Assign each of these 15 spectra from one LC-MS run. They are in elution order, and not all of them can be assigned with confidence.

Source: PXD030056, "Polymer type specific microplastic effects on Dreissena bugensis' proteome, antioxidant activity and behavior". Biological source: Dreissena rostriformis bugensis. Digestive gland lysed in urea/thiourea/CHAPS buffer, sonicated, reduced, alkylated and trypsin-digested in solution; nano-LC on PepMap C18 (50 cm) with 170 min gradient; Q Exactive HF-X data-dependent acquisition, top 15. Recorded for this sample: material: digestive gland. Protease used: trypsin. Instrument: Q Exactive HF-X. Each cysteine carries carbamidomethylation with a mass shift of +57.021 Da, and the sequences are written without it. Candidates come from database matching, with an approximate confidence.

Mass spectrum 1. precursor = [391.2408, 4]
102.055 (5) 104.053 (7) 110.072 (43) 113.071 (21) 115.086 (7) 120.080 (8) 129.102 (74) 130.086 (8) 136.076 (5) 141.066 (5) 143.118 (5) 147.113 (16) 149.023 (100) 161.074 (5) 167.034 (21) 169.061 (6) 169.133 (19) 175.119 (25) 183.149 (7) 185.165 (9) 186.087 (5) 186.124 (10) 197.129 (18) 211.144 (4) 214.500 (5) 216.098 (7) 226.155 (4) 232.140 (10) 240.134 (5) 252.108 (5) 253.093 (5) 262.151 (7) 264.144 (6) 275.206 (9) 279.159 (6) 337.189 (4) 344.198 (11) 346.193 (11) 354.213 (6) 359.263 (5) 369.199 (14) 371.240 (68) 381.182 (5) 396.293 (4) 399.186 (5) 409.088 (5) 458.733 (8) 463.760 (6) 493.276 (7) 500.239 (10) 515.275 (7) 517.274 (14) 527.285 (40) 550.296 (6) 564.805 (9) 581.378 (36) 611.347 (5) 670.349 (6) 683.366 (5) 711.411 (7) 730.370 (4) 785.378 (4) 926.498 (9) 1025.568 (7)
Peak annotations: y1 at 147.113; y2 at 275.206; y4 at 527.285; y6 at 711.411; y8 at 926.498; y8++ at 463.760; y9 at 1025.568; y11++ at 611.347; y1-H2O at 129.102; y1-NH3 at 130.086; b4-NH3++ at 211.144; a2 at 185.165; H immonium at 110.072
Top candidate: IVKPVVSQAIHDKK
Probability correct: 99%
Modified residues: none
Theoretical neutral mass: 1560.9352 Da
Residues whose order the peaks leave open: I1-K3, P4-V5, S7-Q8, A9-I10, H11-D12

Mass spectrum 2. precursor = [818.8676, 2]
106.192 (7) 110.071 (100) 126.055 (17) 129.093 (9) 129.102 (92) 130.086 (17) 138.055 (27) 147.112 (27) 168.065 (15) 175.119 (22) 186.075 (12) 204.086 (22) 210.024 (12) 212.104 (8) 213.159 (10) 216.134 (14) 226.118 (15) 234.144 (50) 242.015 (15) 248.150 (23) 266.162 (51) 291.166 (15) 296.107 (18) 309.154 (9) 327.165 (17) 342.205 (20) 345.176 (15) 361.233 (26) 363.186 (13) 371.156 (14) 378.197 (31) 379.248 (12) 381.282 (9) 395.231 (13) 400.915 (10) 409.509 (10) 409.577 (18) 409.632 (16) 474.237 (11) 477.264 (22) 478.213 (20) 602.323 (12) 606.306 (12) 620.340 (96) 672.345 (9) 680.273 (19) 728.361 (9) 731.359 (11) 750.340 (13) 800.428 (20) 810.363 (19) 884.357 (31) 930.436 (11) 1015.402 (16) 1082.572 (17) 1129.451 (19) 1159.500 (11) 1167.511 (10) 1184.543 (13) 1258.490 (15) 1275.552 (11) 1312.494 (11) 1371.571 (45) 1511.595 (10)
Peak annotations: y1 at 147.112; y2 at 234.144; y3 at 363.186; y4 at 478.213; y6 at 680.273; y8 at 884.357; y9 at 1015.402; y10 at 1129.451; y11 at 1258.490; y12 at 1371.571; y13++ at 750.340; b2 at 266.162; b3 at 379.248; y1-H2O at 129.102; y1-NH3 at 130.086; y2-H2O at 216.134; y3-H2O at 345.176; b2-H2O at 248.150; b3-H2O at 361.233; precursor-NH3++ at 810.363; H immonium at 110.071
Top candidate: HKLENMGFSDDESK
Probability correct: 99%
Modified residues: none
Theoretical neutral mass: 1635.7199 Da
Residues whose order the peaks leave open: G7-F8, S9-D10

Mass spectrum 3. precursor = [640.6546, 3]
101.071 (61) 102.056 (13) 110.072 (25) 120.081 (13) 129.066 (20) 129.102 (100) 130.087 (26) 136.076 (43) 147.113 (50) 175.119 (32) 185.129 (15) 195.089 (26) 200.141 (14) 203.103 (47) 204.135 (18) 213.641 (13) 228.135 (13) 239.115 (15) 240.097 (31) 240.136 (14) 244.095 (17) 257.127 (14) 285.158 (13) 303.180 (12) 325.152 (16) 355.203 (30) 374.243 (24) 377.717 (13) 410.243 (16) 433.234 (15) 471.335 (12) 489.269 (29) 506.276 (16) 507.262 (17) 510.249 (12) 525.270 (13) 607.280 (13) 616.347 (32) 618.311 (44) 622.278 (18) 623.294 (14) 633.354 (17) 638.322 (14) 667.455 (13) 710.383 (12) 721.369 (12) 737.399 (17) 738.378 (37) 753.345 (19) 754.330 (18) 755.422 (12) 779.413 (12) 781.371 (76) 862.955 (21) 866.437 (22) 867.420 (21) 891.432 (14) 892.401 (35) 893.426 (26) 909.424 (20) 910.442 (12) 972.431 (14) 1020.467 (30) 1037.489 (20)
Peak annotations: y1 at 147.113; y3 at 374.243; y4 at 489.269; y5 at 618.311; y6 at 781.371; y7 at 909.424; y8 at 1037.489; b3 at 285.158; y1-H2O at 129.102; y1-NH3 at 130.087; y7-H2O at 891.432; y7-NH3 at 892.401; y8-NH3 at 1020.467; y8-H2O++ at 510.249; b5-NH3 at 525.270; b6-H2O at 638.322; b7-H2O at 737.399; b7-NH3 at 738.378; b8-NH3 at 866.437; b8-H2O++ at 433.234; a1 at 101.071; int(VQ-CO) at 200.141; int(VQ) at 228.135; int(EN) at 244.095; int(QQ) at 257.127; E immonium at 102.056; Y immonium at 136.076
Top candidate: QGVKENVQQQYEDNIK
Probability correct: 99%
Modified residues: none
Theoretical neutral mass: 1918.9385 Da
Residues whose order the peaks leave open: Q1-V3, K4-Q8, N14-I15

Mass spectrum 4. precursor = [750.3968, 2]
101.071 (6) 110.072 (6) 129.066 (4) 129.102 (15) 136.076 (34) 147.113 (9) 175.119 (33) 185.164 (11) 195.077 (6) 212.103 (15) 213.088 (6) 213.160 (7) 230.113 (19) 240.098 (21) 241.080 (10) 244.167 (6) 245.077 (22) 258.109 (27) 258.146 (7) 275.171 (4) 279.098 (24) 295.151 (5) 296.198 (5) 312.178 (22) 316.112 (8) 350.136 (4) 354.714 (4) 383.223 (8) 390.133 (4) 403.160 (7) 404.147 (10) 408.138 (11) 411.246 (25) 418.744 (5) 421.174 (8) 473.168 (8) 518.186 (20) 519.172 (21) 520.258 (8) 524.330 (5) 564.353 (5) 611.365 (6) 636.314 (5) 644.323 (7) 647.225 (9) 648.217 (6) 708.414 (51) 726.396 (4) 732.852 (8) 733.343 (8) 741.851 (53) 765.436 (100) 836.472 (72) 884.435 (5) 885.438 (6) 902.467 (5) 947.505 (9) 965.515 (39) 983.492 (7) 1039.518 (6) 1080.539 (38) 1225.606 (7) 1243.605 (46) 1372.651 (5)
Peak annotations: y1 at 147.113; y2 at 275.171; y7 at 902.467; y8 at 1039.518; y8++ at 520.258; y10++ at 644.323; b2 at 213.160; b6 at 726.396; b8 at 983.492; b10 at 1225.606; y1-H2O at 129.102; y2-NH3 at 258.146; y7-H2O at 884.435; y7-NH3 at 885.438; b3-H2O at 296.198; a2 at 185.164; Q immonium at 101.071; H immonium at 110.072
Top candidate: LVTFHQQEIEQK
Probability correct: 90%
Modified residues: none
Theoretical neutral mass: 1498.7780 Da
Residues whose order the peaks leave open: L1-V2, T3-F4, Q7-E8, I9-E10
Probable co-eluting peptide: QEYDEAGPSIVHR (2+), giving y1 at 175.119; b2 at 258.109; y2 at 312.178; y3 at 411.246; b3 at 421.174; y4 at 524.330; y5 at 611.365; y6 at 708.414; y7 at 765.436; y8 at 836.472; y9 at 965.515; y10 at 1080.539; y11 at 1243.605; y12 at 1372.651

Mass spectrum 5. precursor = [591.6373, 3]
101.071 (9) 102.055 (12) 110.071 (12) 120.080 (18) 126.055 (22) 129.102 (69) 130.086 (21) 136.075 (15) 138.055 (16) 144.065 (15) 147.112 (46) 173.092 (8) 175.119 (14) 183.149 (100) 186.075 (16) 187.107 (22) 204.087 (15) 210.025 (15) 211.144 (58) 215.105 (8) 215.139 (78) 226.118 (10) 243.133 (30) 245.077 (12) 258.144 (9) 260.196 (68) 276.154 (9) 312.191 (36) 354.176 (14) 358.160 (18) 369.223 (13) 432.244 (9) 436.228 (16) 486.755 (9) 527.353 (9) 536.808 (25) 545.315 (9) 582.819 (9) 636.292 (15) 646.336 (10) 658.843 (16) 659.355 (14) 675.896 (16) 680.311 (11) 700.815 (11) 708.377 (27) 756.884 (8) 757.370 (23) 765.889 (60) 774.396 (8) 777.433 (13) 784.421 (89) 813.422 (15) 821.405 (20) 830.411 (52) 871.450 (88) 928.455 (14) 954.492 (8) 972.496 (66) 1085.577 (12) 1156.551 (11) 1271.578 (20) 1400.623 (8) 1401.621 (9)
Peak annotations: y1 at 147.112; y2 at 260.196; y4 at 432.244; y9++ at 536.808; y11++ at 658.843; y12++ at 708.377; y13++ at 765.889; y14++ at 830.411; b2 at 243.133; b3 at 358.160; y1-H2O at 129.102; y1-NH3 at 130.086; y13-H2O++ at 756.884; y14-H2O++ at 821.405; a2 at 215.139; E immonium at 102.055
Top candidate: IEDVEDERKNLGDLK
Probability correct: 99%
Modified residues: none
Theoretical neutral mass: 1771.8952 Da
Residues whose order the peaks leave open: E5-D6, E7-L11, G12-D13

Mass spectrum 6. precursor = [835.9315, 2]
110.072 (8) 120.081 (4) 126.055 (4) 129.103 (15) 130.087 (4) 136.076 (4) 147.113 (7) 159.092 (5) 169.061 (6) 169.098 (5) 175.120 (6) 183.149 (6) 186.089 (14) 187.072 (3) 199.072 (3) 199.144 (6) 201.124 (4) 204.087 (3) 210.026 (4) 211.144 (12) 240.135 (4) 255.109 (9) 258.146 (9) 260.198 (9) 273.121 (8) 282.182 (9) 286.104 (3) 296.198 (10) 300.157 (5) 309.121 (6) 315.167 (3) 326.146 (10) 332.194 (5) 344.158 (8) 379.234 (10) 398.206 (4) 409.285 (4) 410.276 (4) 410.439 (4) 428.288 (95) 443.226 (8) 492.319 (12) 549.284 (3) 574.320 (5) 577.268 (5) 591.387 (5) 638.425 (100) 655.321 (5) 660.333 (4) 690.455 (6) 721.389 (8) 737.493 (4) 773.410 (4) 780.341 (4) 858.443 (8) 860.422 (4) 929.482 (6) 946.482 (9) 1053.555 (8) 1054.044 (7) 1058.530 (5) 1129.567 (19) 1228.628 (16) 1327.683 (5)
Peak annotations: y1 at 147.113; y3 at 332.194; y5 at 574.320; y6 at 721.389; y7 at 858.443; y8 at 929.482; y9 at 1058.530; y10 at 1129.567; y11 at 1228.628; b2 at 186.089; b3 at 273.121; b4 at 344.158; b5 at 443.226; y1-H2O at 129.103; y1-NH3 at 130.087; y2-NH3 at 201.124; y3-NH3 at 315.167; b2-NH3 at 169.061; b3-H2O at 255.109; b4-H2O at 326.146; int(SAV-H2O) at 240.135; int(SAV) at 258.146; int(VAE) at 300.157; H immonium at 110.072; F immonium at 120.081
Top candidate: GQSAVVAEAHFLENAK
Probability correct: 99%
Modified residues: none
Theoretical neutral mass: 1669.8424 Da
Residues whose order the peaks leave open: G1-Q2, L12-E13, N14-A15

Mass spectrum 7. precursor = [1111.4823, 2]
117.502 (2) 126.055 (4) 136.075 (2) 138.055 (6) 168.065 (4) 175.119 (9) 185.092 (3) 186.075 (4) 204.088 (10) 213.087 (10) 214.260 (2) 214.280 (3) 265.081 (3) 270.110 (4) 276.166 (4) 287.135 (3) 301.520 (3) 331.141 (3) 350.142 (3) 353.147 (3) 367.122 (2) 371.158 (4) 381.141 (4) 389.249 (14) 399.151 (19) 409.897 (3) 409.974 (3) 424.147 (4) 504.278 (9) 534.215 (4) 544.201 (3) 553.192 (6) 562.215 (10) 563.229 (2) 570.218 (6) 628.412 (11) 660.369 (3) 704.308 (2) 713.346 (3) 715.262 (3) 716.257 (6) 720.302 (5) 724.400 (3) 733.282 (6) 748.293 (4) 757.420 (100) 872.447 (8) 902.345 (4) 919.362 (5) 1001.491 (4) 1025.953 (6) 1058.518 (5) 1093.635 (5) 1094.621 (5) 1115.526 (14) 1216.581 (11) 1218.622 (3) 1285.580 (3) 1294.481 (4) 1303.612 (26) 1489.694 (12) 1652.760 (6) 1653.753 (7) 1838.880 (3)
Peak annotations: y1 at 175.119; y2 at 276.166; y3 at 389.249; y4 at 504.278; y6 at 660.369; y7 at 757.420; y8 at 872.447; y9 at 1001.491; y10 at 1058.518; y11 at 1115.526; y12 at 1216.581; y13 at 1303.612; y14 at 1489.694; y15 at 1652.760; y19++ at 1025.953; b6 at 570.218; b7 at 733.282; b8 at 919.362; b4-NH3 at 367.122; b5-NH3 at 424.147; b6-NH3 at 553.192; b7-H2O at 715.262; b7-NH3 at 716.257; int(PD-CO) at 185.092; int(PD) at 213.087; int(PDG) at 270.110; int(PDGE) at 399.151; int(PDGEY) at 562.215; int(PDGEYW) at 748.293; Y immonium at 136.075; y15 13C at 1653.753
Top candidate: GNPDGEYWSTGGEDPGVDITR
Probability correct: 99%
Modified residues: none
Theoretical neutral mass: 2220.9560 Da
Residues whose order the peaks leave open: G1-N2, P3-E6, G16-V17

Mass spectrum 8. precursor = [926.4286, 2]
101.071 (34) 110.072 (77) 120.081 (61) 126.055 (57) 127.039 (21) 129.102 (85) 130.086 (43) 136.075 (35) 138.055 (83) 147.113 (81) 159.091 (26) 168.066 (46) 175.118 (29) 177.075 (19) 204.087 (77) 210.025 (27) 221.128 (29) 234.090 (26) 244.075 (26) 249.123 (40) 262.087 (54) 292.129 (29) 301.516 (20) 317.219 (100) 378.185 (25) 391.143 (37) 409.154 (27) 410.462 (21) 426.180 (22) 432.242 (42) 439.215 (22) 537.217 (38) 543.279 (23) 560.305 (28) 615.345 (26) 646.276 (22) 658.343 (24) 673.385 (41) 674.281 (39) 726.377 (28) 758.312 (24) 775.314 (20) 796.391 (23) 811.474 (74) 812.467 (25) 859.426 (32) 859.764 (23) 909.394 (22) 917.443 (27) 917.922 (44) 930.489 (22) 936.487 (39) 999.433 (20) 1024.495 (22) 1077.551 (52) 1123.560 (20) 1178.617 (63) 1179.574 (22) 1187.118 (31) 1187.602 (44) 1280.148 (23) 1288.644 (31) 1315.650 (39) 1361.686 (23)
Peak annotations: y1 at 147.113; y3 at 317.219; y4 at 432.242; y5 at 560.305; y6 at 673.385; y8 at 930.489; y9 at 1077.551; y10 at 1178.617; y11 at 1315.650; y11++ at 658.343; b2 at 262.087; b3 at 409.154; b4 at 537.217; b5 at 674.281; b6 at 775.314; y1-H2O at 129.102; y1-NH3 at 130.086; y5-NH3 at 543.279; b2-H2O at 244.075; b3-H2O at 391.143; a2 at 234.090; a5 at 646.276; precursor-H2O++ at 917.443; precursor-NH3++ at 917.922; int(TF-CO) at 221.128; int(TF) at 249.123; Q immonium at 101.071; H immonium at 110.072; F immonium at 120.081
Top candidate: CTFQHTFQELQDGLK
Probability correct: 90%
Modified residues: only the fixed ones
Theoretical neutral mass: 1850.8621 Da
Residues whose order the peaks leave open: C1-T2, Q8-E9, G13-L14

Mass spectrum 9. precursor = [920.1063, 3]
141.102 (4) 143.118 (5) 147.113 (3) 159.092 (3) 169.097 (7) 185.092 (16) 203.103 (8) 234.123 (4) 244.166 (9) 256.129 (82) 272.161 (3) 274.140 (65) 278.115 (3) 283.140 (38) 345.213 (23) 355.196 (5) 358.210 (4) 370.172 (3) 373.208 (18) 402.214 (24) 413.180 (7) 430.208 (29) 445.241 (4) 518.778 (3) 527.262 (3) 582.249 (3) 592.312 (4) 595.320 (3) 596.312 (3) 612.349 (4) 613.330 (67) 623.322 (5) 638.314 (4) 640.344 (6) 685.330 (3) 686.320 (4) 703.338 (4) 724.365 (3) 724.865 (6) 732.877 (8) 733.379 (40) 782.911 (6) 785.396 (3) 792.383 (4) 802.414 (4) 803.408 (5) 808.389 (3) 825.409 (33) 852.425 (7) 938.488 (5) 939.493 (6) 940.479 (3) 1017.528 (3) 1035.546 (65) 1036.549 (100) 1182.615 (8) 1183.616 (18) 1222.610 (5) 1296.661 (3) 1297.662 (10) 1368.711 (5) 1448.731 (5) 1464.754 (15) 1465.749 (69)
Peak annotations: y1 at 147.113; b5 at 612.349; b3-H2O at 358.210; W immonium at 159.092
Top candidate: YVIHVNSPGWNSPNCQQMLDTAVK
Probability correct: 60%

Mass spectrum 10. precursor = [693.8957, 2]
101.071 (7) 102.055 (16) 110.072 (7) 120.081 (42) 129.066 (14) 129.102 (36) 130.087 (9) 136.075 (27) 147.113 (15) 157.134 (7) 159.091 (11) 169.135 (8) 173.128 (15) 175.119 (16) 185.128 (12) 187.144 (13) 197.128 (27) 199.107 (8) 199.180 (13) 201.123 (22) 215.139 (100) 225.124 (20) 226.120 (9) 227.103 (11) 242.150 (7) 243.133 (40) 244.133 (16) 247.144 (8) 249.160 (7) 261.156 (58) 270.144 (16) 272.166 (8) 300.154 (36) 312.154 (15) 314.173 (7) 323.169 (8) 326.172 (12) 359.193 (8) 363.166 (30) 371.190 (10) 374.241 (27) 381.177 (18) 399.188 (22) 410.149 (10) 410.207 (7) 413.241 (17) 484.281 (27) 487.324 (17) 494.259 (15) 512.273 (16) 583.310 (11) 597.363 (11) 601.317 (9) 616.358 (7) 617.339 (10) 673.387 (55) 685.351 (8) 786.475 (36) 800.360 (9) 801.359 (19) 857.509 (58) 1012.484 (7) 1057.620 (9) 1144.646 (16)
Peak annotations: y1 at 147.113; y2 at 261.156; y3 at 374.241; y4 at 487.324; y5 at 616.358; y6 at 673.387; y7 at 786.475; y8 at 857.509; y10 at 1057.620; y11 at 1144.646; b2 at 243.133; b6 at 601.317; y1-H2O at 129.102; y1-NH3 at 130.087; y2-NH3 at 244.133; b2-H2O at 225.124; b3-H2O at 312.154; b4-H2O at 399.188; b5-H2O at 512.273; b6-H2O at 583.310; a1 at 102.055; a2 at 215.139; int(LA-CO) at 157.134; int(LS-CO) at 173.128; int(LA) at 185.128; int(LS) at 201.123; int(ALG) at 242.150; int(LGE) at 300.154; int(SSLA) at 359.193; int(ALGE) at 371.190; int(LGEL) at 413.241
Top candidate: ELSSLALGELINK
Probability correct: 99%
Modified residues: none
Theoretical neutral mass: 1385.7766 Da
Residues whose order the peaks leave open: E1-L2, S4-L5

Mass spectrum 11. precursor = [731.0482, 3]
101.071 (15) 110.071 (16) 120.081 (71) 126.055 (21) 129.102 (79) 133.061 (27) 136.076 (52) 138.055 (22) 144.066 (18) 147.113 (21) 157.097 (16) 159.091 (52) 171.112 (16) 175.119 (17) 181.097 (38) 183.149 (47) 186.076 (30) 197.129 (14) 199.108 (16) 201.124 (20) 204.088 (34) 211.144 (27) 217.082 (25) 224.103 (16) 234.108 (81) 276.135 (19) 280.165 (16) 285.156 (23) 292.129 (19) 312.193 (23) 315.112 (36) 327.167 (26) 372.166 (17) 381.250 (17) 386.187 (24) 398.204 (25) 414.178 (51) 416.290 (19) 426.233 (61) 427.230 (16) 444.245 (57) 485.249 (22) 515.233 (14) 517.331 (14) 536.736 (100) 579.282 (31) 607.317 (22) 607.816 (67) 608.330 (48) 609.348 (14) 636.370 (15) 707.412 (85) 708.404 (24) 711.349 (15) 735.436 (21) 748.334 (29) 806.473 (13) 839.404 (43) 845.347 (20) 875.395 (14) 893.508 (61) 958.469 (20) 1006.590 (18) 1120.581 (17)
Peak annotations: y1 at 147.113; y4 at 416.290; y5 at 517.331; y7 at 735.436; y8 at 806.473; y9 at 893.508; y10 at 1006.590; b2 at 157.097; b10++ at 536.736; a2 at 129.102; H immonium at 110.071; F immonium at 120.081
Top candidate: GVFKDTHGDDLLSAAFTGVLK
Probability correct: 90%
Modified residues: none
Theoretical neutral mass: 2190.1321 Da
Residues whose order the peaks leave open: G1-V2, F3-D10, A15-F16, G18-L20

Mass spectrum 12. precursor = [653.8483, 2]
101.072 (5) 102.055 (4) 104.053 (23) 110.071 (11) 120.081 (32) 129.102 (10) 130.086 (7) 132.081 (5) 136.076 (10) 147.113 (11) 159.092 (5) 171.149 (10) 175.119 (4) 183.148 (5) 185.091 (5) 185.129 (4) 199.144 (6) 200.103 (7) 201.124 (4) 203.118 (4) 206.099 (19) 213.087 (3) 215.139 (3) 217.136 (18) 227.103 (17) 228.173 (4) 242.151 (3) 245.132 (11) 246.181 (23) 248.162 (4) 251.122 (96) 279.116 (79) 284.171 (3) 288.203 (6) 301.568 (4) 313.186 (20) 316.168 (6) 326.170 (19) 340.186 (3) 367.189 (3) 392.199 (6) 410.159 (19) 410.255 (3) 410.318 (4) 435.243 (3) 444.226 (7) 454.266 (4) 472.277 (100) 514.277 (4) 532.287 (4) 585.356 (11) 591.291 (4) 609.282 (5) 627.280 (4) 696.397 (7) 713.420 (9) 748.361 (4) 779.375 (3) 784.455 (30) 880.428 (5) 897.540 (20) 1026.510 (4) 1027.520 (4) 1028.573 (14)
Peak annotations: y1 at 147.113; y2 at 246.181; y4 at 472.277; y5 at 585.356; y6 at 713.420; y7 at 784.455; y8 at 897.540; y9 at 1028.573; b2 at 279.116; b3 at 410.159; y1-H2O at 129.102; y1-NH3 at 130.086; y2-H2O at 228.173; y4-H2O at 454.266; y6-NH3 at 696.397; a2 at 251.122; int(LA) at 185.129; int(AQ) at 200.103; int(ML-CO) at 217.136; int(PE) at 227.103; int(QI) at 242.151; int(ML) at 245.132; int(LAQ) at 313.186; int(MLA) at 316.168; int(PEV) at 326.170; int(IPE) at 340.186; int(FML) at 392.199; int(MLAQ) at 444.226; Q immonium at 101.072; E immonium at 102.055; M immonium at 104.053; F immonium at 120.081
Top candidate: MFMLAQIPEVK
Probability correct: 99%
Modified residues: none
Theoretical neutral mass: 1305.6825 Da
Residues whose order the peaks leave open: M1-F2, P8-E9

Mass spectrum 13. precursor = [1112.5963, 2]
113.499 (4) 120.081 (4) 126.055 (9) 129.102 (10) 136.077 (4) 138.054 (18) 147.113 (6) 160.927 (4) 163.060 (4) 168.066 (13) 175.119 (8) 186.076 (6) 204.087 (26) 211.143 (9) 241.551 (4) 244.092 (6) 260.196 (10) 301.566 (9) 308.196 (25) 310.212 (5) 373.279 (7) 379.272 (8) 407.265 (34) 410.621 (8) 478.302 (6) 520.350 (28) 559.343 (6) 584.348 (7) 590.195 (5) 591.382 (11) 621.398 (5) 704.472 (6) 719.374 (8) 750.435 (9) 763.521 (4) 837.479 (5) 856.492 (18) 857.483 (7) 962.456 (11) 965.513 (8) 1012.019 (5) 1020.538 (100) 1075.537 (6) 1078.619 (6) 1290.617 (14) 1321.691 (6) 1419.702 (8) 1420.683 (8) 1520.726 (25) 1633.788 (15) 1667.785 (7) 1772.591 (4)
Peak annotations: y1 at 147.113; y2 at 260.196; y3 at 373.279; y5 at 559.343; y6 at 719.374; y8 at 962.456; y9 at 1075.537; y11 at 1290.617; y12 at 1419.702; y13 at 1520.726; y14 at 1633.788; y18++ at 1020.538; b6 at 591.382; b7 at 704.472; y1-H2O at 129.102; y18-NH3++ at 1012.019; int(PL) at 211.143; int(NE) at 244.092; int(PPL) at 308.196; int(PLV) at 310.212; int(PPLV) at 407.265; int(PPLVI) at 520.350; int(PPLVIT) at 621.398
Top candidate: LAPPLVITESQLNECADIIK
Probability correct: 99%
Modified residues: only the fixed ones
Theoretical neutral mass: 2223.1821 Da
Residues whose order the peaks leave open: L1-A2, P3-V6, S10-Q11, N13-E14, A16-D17

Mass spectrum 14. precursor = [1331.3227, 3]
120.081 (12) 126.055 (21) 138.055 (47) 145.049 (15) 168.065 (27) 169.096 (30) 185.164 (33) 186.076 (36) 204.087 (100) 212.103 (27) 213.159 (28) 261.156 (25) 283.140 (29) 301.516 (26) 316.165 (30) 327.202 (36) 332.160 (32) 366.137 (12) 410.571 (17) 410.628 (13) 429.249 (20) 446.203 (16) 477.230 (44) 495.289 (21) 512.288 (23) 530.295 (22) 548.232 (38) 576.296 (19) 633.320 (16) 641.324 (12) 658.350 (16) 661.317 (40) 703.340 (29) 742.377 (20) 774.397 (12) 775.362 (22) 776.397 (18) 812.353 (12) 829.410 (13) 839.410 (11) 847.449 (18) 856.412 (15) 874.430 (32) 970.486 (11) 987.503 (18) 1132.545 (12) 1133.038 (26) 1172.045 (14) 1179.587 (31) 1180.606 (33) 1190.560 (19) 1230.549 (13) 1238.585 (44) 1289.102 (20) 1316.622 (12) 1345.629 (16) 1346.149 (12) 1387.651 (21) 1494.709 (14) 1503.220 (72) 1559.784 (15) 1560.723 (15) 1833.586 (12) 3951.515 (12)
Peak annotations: y2 at 261.156; y4 at 477.230; y5 at 576.296; y22++ at 1132.545; y24++ at 1238.585; y25++ at 1289.102; y26++ at 1345.629; y29++ at 1503.220; y30++ at 1559.784; b2 at 213.159; b3 at 327.202; b5 at 495.289; b6 at 658.350; b8 at 874.430; b9 at 987.503; y29-NH3++ at 1494.709; b6-NH3 at 641.324; b8-H2O at 856.412; b9-NH3 at 970.486; a2 at 185.164; int(NPA) at 283.140; int(PAF) at 316.165; int(PAY) at 332.160; int(LPAF) at 429.249; int(NPAY) at 446.203; int(PAFLT) at 530.295; int(PAYSE) at 548.232; int(PAYSEL) at 661.317; F immonium at 120.081; y22++ 13C at 1133.038
Top candidate: LVNPAYSELPAFLTPDGGLNSGFM[+15.9949]IAHCTAAALVSENK
Probability correct: 55%
Other contenders: LVNPAYSELPAFLTPDGGLNSGFMIAH[+15.9949]CTAAALVSENK (confidence 30%)

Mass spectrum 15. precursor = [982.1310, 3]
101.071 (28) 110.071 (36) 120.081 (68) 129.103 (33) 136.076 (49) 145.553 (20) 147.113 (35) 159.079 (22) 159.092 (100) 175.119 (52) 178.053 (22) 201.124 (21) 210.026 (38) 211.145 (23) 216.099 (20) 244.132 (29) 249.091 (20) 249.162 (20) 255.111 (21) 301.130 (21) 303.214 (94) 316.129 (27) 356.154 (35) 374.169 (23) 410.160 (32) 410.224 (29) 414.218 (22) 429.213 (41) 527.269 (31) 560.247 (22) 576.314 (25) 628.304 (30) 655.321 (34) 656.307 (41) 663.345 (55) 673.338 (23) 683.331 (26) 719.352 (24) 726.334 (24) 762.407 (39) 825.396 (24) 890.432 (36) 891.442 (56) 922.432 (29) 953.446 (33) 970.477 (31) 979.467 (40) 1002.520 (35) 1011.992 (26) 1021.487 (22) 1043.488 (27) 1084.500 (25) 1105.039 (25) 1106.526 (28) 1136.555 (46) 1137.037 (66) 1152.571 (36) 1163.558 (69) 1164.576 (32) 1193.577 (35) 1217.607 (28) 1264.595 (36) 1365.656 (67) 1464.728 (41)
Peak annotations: y1 at 175.119; y2 at 303.214; y5 at 576.314; y6 at 663.345; y7 at 762.407; y8 at 891.442; y10 at 1106.526; y11 at 1163.558; y14 at 1464.728; y17++ at 922.432; y19++ at 1043.488; y20++ at 1136.555; b2 at 159.079; b4 at 374.169; b5 at 560.247; b6 at 673.338; y4-H2O++ at 244.132; y17-CH4SO++ at 890.432; y18-NH3++ at 970.477; b4-H2O at 356.154; b6-H2O at 655.321; b6-NH3 at 656.307; b9-NH3 at 1084.500; int(TN) at 216.099; int(TM[+15.9949]) at 249.091; int(NW) at 301.130; int(WE) at 316.129; int(LWE) at 429.213; Q immonium at 101.071; W immonium at 159.092
Top candidate: TGTNWLWEIMTM[+15.9949]ITSGSQEVSASDKR
Probability correct: 50%
Other contenders: TGTNWLWEIM[+15.9949]TMITSGSQEVSASDKR (confidence 50%)